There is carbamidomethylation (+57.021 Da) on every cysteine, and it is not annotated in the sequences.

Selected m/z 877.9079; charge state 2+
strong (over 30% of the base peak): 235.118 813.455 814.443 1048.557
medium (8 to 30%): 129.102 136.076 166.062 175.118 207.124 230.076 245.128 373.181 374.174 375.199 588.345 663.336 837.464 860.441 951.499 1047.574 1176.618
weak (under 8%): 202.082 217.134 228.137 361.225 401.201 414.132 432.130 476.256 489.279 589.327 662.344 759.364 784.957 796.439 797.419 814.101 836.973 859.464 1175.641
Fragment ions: 175.12 y_1+ | 361.23 y_3+ | 489.28 y_4+ | 588.35 y_5+ | 814.44 y_7+ | 951.50 y_8+ | 476.26 y_8++ | 1048.56 y_9+ | 1176.62 y_11+ | 662.34 y_12++ | 230.08 b_2+ | 432.13 b_4+ | 796.44 y_7-H2O+ | 797.42 y_7-NH3+ | 414.13 b_4-H2O+ | 202.08 a_2+ | 207.12 internal PH-CO | 235.12 internal PH
Putative IDs:
1) DNSDFGAPHPQ(+0.98)VQSVR [very likely]
Modifications: deamidation on Q11; Elemental formula: C74H111N23O27; Monoisotopic mass: 1753.8020 Da; Precursor error: -0.4 ppm; Cleavages seen: 10 of 15; Taxon: Mus musculus; Order not fixed by the main ion series: D1-N2, S3-D4, G6-A7, P10-Q11, S14-V15

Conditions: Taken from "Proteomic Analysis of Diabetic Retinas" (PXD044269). The sample comes from Mus musculus. Sample conditions: strain: C57BL/6J; material: retina; extract: global proteome (no glycan enrichment). Digest: trypsin. These spectra were measured on LTQ Orbitrap Velos.